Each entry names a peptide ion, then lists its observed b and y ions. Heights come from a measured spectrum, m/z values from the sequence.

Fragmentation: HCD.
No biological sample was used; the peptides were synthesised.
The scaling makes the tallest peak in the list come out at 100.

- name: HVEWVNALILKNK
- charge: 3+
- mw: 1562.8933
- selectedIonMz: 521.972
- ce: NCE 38
       m/z     I(rel) Annotation
================================
    552.26        100        b4+
    261.16         88        y2+
    502.33         78        y4+
    615.42         74        y5+
    237.13         67        b2+
    651.32         66        b5+
    389.25         58        y3+
    765.37         55        b6+
    366.18         50        b3+
    836.40         50        b7+
    728.50         28        y6+
    147.11         21        y1+
    418.71         18       b7++
    383.19         14       b6++
    799.54         13        y7+
    913.58         12        y8+
    949.49         12        b8+
    276.63          8       b4++
    326.17          8       b5++
    364.76          4       y6++
    308.21          3       y5++
    131.08          2       y2++
//

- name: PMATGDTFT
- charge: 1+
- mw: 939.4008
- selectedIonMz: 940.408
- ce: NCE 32
       m/z     I(rel) Annotation
================================
    229.10        100        b2+
    300.14         97        b3+
    573.23         60        b6+
    401.19         38        b4+
    674.28         14        b7+
    267.13         12        y2+
    821.35          7        b8+
    641.28          5        y6+
    712.31          4        y7+
    368.18          2        y3+
    483.21          2        y4+
    540.23          2        y5+
//

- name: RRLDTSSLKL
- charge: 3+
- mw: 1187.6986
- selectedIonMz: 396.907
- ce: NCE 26
       m/z     I(rel) Annotation
================================
    465.26        100       b8++
    529.31         81       b9++
    408.72         49       b7++
    271.16         29       b4++
    132.10         22        y1+
    260.20         11        y2+
    648.39          4        y6+
    541.32          3        b4+
    365.20          2       b6++
    460.31          2        y4+
    547.34          2        y5+
    816.43          2        b7+
//

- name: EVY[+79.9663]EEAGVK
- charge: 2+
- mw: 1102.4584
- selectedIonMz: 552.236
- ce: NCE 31
       m/z     I(rel) Annotation
================================
    875.35        100        y7+
    303.20         41        y3+
    374.24         41        y4+
    632.33         36        y6+
    147.11         31        y1+
    503.28         31        y5+
    487.72         16       y8++
    246.18          7        y2+
    229.12          5        b2+
    438.18          3       y7++
    974.42          3        y8+
    472.15          2        b3+
    601.19          2        b4+
//

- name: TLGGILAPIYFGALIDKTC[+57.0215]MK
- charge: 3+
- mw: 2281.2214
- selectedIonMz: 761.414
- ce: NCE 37
       m/z     I(rel) Annotation
================================
    215.14        100        b2+
   1136.58         70       y10+
    782.35         61        y6+
    667.33         57        y5+
   1446.71         54       y12+
   1283.65         47       y11+
    329.18         45        b4+
    828.93         43      y14++
   1656.85         41       y14+
    895.44         39        y7+
   1008.52         36        y8+
    147.11         28        y1+
    539.23         28        y4+
    438.18         25        y3+
    723.86         21      y12++
    442.27         17        b5+
    642.33         17      y11++
    272.16         14        b3+
    278.15         12        y2+
    780.40         10      y13++
   1727.89          8       y15+
//

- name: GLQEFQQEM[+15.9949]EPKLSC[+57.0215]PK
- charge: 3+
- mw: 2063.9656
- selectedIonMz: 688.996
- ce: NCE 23
       m/z     I(rel) Annotation
================================
    883.91        100      y14++
    819.39         83      y13++
    745.85         54      y12++
    681.82         44      y11++
    947.94         34      y15++
    299.17         30        b3+
    171.11         21        b2+
    428.21         21        b4+
    617.79         20      y10++
    575.28         14        b5+
    553.27          8       y9++
    415.23          7       y7++
    703.34          6        b6+
    787.88          4      b13++
    244.17          3        y2+
    479.75          3       y8++
    829.46          3        y7+
    831.40          1        b7+
//

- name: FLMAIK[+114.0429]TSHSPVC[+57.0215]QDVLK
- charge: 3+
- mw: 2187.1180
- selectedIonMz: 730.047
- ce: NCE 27
       m/z     I(rel) Annotation
================================
    964.49        100      y16++
    964.97         96      b16++
    898.97         57      y15++
    261.16         43        b2+
    806.91         36      y13++
    863.45         34      y14++
    958.50         16        y8+
   1021.51         10      b17++
   1045.53         10        y9+
    392.20          9        b3+
    463.24          9        b4+
   1021.03          9      y17++
    685.84          8      y12++
    147.11          5        y1+
    260.20          5        y2+
    479.75          5       y8++
    762.38          5        y6+
    576.32          4        b5+
   1370.67          4       y12+
    359.27          3        y3+
   1182.59          3       y10+
   1269.63          3       y11+
    474.29          2        y4+
    523.27          2       y9++
    591.80          2      y10++
    602.35          2        y5+
    635.32          2      y11++
    861.45          2        y7+
    615.82          1      b10++
    915.44          1      b15++
//

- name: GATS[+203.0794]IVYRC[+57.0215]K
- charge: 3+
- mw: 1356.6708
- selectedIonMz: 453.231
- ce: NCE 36
       m/z     I(rel) Annotation
================================
    725.38        100        y5+
    626.31         52        y4+
    230.11         49        b3+
    838.46         37        y6+
    129.07         35        b2+
    147.11         27        y1+
    463.24         12        y3+
    307.14          8        y2+
//

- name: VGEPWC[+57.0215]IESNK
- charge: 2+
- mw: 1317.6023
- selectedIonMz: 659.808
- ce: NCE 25
       m/z     I(rel) Annotation
================================
    517.24        100       y8++
   1033.48         44        y8+
    286.14         17        b3+
    157.10         11        b2+
    750.35         11        y6+
    477.23          8        y4+
    936.42          7        y7+
    348.19          6        y3+
   1219.54          6       y10+
    581.76          5       y9++
    590.31          5        y5+
    468.72          3       y7++
    569.27          2        b5+
    610.27          2      y10++
    729.30          2        b6+
    842.39          2        b7+
    971.43          2        b8+
   1162.52          2        y9+
    147.11          1        y1+
    261.16          1        y2+
    383.19          1        b4+
//

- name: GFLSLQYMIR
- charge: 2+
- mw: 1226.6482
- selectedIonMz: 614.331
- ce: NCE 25
       m/z     I(rel) Annotation
================================
    910.48        100        y7+
    710.37         58        y5+
    205.10         43        b2+
    823.45         38        y6+
    582.31         35        y4+
    512.29         26       y8++
   1023.57         25        y8+
    318.18         22        b3+
    405.21         15        b4+
    419.24         12        y3+
    175.12         11        y1+
    288.20          9        y2+
    412.23          6       y6++
    518.30          4        b5+
    455.74          2       y7++
    646.36          2        b6+
    809.42          2        b7+
    940.46          2        b8+
    585.82          1       y9++
//

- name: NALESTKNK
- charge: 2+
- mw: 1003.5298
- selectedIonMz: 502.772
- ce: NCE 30
       m/z     I(rel) Annotation
================================
    706.37        100        y6+
    819.46         91        y7+
    186.09         72        b2+
    299.17         55        b3+
    577.33         45        y5+
    410.23         36       y7++
    445.75         29       y8++
    147.11         20        y1+
    261.16         17        y2+
    389.25          9        y3+
    428.21          5        b4+
    490.30          4        y4+
    890.49          4        y8+
//

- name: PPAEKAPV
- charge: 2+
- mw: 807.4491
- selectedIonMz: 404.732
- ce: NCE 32
       m/z     I(rel) Annotation
================================
    215.14        100        y2+
    356.21         69       y7++
    594.32         23        b6+
    523.29         20        b5+
    711.40         19        y7+
    346.19         15       b7++
    297.67         13       b6++
    614.35         11        y6+
    543.31         10        y5+
    395.19          9        b4+
    286.18          8        y3+
    195.11          5        b2+
    266.15          5        b3+
    414.27          5        y4+
    118.09          3        y1+
    262.15          2       b5++
//

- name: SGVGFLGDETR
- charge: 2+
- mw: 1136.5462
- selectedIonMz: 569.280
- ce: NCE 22
       m/z     I(rel) Annotation
================================
    577.26        100        y5+
    894.43         93        y8+
    690.34         72        y6+
    497.25         28       y9++
    561.30         28        b6+
    448.22         27        b5+
    837.41         27        y7+
    244.13         24        b3+
    301.15         15        b4+
    520.24          8        y4+
    276.17          6        y2+
    405.21          6        y3+
    447.72          5       y8++
    525.76          5      y10++
    145.06          3        b2+
    419.21          3       y7++
    175.12          2        y1+
    618.32          2        b7+
    733.35          2        b8+
    862.39          2        b9+
    993.50          2        y9+
    345.67          1       y6++
//